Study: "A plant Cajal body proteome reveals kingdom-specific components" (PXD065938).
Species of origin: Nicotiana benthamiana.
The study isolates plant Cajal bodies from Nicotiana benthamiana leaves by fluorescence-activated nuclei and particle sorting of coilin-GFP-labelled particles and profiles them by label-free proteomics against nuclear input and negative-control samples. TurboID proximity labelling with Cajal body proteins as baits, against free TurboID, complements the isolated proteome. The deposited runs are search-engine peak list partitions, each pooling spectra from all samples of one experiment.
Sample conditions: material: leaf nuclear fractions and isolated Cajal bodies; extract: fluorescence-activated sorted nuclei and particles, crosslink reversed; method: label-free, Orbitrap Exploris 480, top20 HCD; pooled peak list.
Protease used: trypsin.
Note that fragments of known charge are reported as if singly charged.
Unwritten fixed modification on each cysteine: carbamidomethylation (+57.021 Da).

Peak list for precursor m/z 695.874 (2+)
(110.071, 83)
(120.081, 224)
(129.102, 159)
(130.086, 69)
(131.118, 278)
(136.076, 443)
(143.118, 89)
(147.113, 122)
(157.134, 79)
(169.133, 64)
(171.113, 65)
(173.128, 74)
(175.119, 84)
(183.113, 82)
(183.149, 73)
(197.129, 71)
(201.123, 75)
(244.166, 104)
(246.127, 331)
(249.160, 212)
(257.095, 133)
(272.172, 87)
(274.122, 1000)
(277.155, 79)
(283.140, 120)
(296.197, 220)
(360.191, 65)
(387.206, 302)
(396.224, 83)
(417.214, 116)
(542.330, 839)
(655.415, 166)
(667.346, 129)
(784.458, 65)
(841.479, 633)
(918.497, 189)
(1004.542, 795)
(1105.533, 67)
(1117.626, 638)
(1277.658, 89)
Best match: ICLYGEIPANIK
P(correct): 99%
Alternatives: none found
Theoretical neutral mass: 1389.7326 Da
Backbone bonds with an ion: 8 of 11
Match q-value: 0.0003
Ions assigned: 129.10 [y1-H2O+] | 130.09 [y1-NH3+] | 136.08 [immonium Y] | 147.11 [y1+] | 246.13 [a2+] | 249.16 [int LY-CO] | 274.12 [b2+] | 277.16 [int LY] | 283.14 [int PAN] | 387.21 [b3+] | 396.22 [int IPAN] | 542.33 [y5+] | 655.42 [y6+] | 784.46 [y7+] | 841.48 [y8+] | 1004.54 [y9+] | 1117.63 [y10+] | 1277.66 [y11+]